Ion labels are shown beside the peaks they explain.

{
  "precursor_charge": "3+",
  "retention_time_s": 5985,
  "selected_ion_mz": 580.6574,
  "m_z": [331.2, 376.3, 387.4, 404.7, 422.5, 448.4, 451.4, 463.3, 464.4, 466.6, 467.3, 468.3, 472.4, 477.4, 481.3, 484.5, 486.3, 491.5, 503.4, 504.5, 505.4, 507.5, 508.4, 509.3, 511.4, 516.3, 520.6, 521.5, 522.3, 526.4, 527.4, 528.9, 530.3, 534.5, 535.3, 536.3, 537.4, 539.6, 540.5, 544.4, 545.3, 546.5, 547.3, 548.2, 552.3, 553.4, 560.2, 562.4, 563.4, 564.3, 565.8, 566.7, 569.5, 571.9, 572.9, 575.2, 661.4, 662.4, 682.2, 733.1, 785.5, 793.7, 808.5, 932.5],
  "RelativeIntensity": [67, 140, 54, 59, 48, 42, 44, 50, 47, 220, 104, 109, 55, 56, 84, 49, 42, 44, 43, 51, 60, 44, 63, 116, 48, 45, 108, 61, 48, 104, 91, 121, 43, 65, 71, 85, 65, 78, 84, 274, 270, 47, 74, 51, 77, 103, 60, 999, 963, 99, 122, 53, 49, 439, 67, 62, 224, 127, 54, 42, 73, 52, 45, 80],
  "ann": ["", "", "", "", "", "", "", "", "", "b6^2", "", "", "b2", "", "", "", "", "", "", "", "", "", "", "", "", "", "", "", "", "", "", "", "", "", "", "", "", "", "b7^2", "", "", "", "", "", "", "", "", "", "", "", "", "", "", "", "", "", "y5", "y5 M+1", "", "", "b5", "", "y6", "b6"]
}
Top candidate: [TMT6plex]-ELIEAFFPEFIR
Conf.: 90%
Formula: C82[13C]4H127N16[15N]O21; Mass error: +0.4 ppm; Matched intensity: 12%; Bond coverage: 4 of 11; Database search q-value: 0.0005; From protein: DUF4351 domain-containing protein (Synpcc7942_1061, Q31PC8); Species: Synechococcus elongatus; Measured neutral mass: 1738.950 Da

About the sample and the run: The sample was obtained from Synechococcus elongatus PCC 7942 = FACHB-805. Proteins were proteolysed with trypsin. Note that the data were acquired on Orbitrap Fusion Lumos with CID fragmentation. Fragment masses are of low resolution, good to about 0.5 m/z.